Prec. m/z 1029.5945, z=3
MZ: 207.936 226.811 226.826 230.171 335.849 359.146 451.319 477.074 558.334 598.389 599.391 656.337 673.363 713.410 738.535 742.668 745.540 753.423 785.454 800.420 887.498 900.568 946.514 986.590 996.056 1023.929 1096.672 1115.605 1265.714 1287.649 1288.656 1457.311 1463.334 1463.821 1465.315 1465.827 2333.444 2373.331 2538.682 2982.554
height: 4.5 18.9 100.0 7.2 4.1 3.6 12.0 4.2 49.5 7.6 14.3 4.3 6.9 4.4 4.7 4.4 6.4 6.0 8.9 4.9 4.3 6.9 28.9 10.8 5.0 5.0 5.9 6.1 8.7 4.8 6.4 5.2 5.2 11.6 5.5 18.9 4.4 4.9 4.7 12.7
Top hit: [TMTpro]-K[TMTpro]LMDSIAK[TMTpro]GDEVLTN[Deamidated]GGLVGR [fairly high, 90%]
PTMs: a TMTpro tag on the N-terminus, a TMTpro tag on K1, a TMTpro tag on K8 and deamidation on N15; Backbone bonds with an ion: 6 of 20; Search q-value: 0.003; Precursor neutral mass: 3085.762 Da
Ions assigned: y6 558.334 | y7-NH3 656.337 | y7 673.363 | y9 887.498 | b8(2+) 900.568 | b10(2+) 986.590 | y17(2+) 996.056 | precursor-NH3(3+) 1023.929 | b4 1096.672 | y11 1115.605 | y13 1287.649 | y13 M+1 1288.656

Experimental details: Peptides were generated by digestion with trypsin. The peptides were measured on Orbitrap Fusion Lumos.